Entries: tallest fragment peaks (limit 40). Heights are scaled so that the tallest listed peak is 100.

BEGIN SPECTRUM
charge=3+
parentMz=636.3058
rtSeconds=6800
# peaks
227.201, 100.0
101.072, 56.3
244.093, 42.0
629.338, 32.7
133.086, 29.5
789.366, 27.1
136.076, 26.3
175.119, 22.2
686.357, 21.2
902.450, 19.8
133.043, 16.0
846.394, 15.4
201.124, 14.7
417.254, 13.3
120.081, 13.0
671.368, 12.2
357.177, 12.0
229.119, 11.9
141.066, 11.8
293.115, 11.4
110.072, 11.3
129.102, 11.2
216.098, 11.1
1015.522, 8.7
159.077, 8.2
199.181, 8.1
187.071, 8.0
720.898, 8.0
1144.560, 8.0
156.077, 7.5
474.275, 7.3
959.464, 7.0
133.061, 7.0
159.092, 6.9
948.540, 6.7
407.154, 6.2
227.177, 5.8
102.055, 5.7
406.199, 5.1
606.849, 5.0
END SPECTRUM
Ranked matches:
  [Carbamidomethyl]-ADLDQYELLC[Carbamidomethyl]PDNKR (confidence 55%)
  AD[Carbamidomethyl]LDQYELLC[Carbamidomethyl]PDNKR (confidence 15%)
  something unlisted (confidence 30%)
Too few site-determining ions to place the modification firmly.
Neutral mass: 1905.896 Da
Assignments (top candidate):
y(1): 175.12
y(3): 417.25
y(5): 629.34
y(6): 789.37
y(7): 902.45
y(8): 1015.52
y(9): 1144.56
b(2): 244.09
b(3): 357.18
a(1): 101.07
a(2): 216.10
internal-LL-CO: 199.18
internal-DL-CO: 201.12
internal-LL: 227.18
internal-DL: 229.12
internal-YE: 293.12
internal-YEL: 406.20
internal-DQY: 407.15
immonium E: 102.06
immonium C(cam): 133.04
immonium Y: 136.08

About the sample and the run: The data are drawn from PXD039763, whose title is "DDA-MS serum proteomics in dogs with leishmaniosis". The sample under study is from Canis lupus familiaris. Pooled serum digested with trypsin, optionally ProteoMiner-enriched or SCX-fractionated (100, 200, 400 mM NH4HCO3); iRT peptides added; nanoLC 120 min gradient, Q Exactive Plus DDA Top10. Sample details: material: serum; extract: SCX elution 100 mM NH4HCO3. The protease used was trypsin.